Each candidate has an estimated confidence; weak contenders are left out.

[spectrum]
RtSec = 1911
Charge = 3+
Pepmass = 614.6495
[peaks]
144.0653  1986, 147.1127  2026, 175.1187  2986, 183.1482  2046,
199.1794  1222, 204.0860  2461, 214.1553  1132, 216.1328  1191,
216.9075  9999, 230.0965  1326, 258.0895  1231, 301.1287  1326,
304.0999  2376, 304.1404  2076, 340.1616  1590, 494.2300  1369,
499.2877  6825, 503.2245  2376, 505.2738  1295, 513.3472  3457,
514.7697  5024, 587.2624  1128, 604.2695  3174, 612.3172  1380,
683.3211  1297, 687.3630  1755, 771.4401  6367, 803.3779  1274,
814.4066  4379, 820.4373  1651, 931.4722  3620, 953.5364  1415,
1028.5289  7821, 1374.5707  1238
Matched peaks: y1 = 175.1187, internal PC(cam)-CO = 230.0965, internal PC(cam) = 258.0895, internal HY = 301.1287, b3 = 340.1616, b4 = 503.2245, y4 = 513.3472, y9^2 = 514.7697, b5 = 604.2695, b6-H2O = 683.3211, y7 = 771.4401, b7 = 814.4066, y14^2 = 820.4373, y8 = 931.4722, y9 = 1028.5289
Top candidate: TTHYTPLPC(cam)GSNPLKR 99%
Theoretical neutral mass: 1840.9254 Da; Mass error: +0.7 ppm; Intensity explained: 52%; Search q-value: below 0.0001; Protein: H/ACA ribonucleoprotein complex subunit DKC1 (DKC1, A7YWH5); Taxon: Bos taurus

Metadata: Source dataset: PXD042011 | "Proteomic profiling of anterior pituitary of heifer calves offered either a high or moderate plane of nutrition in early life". The sample was prepared from Bos taurus. Conditions of this sample: material: anterior pituitary; time: 21 weeks of age. Enzyme used for proteolysis: trypsin. The fragmentation method was HCD, and the measurements were made on Q Exactive HF.